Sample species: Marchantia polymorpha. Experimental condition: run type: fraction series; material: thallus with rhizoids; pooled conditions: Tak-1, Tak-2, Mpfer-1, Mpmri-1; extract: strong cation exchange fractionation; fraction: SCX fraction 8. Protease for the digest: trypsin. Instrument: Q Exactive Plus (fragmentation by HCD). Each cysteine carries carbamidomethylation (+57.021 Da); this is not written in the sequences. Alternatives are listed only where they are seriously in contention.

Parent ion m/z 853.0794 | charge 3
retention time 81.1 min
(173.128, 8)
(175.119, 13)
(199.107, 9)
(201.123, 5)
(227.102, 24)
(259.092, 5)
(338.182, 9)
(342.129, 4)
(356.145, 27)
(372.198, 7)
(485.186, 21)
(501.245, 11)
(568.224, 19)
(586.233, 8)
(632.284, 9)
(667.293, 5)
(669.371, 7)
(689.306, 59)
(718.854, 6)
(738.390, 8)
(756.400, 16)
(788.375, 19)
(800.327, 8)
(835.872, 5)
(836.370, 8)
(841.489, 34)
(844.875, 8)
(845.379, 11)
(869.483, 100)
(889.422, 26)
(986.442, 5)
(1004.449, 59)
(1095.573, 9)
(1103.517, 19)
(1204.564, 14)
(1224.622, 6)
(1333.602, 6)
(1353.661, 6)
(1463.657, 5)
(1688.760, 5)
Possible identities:
* SQRPSISIPEEETVDTVGMYYR, confident
Mods: none
Chemical formula: C110H173N29O39S
Calculated mass: 2556.2166 Da
Precursor error: -0.1 ppm
Cleavages seen: 16 of 21
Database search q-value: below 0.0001
Taxon: Marchantia polymorpha
Neutral mass: 2556.216 Da
Order not fixed by the main ion series: S1-R3, P4-I6, P9-E10
Assigned peaks: y1 (175.119) | y2 (338.182) | y3 (501.245) | y4 (632.284) | y5 (689.306) | y6 (788.375) | y7 (889.422) | y8 (1004.449) | y9 (1103.517) | y10 (1204.564) | y11 (1333.602) | y14++ (844.875) | b3 (372.198) | b6 (669.371) | b7 (756.400) | b8 (869.483) | b10 (1095.573) | b11 (1224.622) | b12 (1353.661) | y8-H2O (986.442) | y14-H2O++ (835.872) | y14-NH3++ (836.370) | b7-H2O (738.390) | b13-H2O++ (718.854) | a8 (841.489) | SI-CO internal (173.128) | PE-CO internal (199.107) | SI internal (201.123) | PE internal (227.102) | EE internal (259.092) | PEE internal (356.145) | PEEE internal (485.186) | PEEET internal (586.233) | y14++ M+1 (845.379)